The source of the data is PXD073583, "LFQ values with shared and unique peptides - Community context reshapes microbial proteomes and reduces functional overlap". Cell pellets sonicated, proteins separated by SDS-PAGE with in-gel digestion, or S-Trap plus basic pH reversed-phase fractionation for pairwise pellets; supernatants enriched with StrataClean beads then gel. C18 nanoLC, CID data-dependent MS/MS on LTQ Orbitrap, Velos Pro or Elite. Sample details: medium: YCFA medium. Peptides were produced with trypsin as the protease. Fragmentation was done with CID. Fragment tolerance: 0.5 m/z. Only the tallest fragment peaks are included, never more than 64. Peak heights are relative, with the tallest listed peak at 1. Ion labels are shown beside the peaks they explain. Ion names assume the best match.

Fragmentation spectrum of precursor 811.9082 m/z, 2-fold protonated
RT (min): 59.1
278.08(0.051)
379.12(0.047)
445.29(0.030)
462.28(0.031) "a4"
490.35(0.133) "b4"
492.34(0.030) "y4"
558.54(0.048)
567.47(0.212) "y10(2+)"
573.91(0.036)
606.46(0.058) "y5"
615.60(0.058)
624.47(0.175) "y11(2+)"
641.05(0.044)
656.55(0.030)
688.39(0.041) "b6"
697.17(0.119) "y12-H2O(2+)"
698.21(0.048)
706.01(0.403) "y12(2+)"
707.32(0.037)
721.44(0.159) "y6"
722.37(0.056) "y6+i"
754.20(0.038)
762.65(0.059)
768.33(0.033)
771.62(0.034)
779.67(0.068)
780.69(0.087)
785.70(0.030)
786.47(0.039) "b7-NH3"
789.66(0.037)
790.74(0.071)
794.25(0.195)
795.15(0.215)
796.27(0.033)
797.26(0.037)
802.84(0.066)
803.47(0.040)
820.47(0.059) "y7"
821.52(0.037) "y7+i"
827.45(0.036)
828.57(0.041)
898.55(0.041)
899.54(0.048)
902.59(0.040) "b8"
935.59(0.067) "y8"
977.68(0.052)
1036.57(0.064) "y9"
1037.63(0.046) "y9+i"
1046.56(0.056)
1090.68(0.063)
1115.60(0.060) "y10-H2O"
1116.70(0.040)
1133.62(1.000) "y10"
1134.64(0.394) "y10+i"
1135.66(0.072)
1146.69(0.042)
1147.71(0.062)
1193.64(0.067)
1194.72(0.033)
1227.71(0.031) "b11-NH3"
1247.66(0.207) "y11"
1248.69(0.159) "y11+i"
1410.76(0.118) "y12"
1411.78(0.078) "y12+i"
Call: VLYNPTDVDNLMTK
Estimated probability: 99%
Could also be: nothing close
Mods: none
Molecular formula: C71H115N17O24S
Calculated mass: 1621.8022 Da
Backbone bonds with an ion: 9 of 13
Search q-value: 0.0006
Protein: GDSL-like Lipase/Acylhydrolase (SAMN02745229_02751, A0A1M5ZVW0)
Neutral mass: 1621.802 Da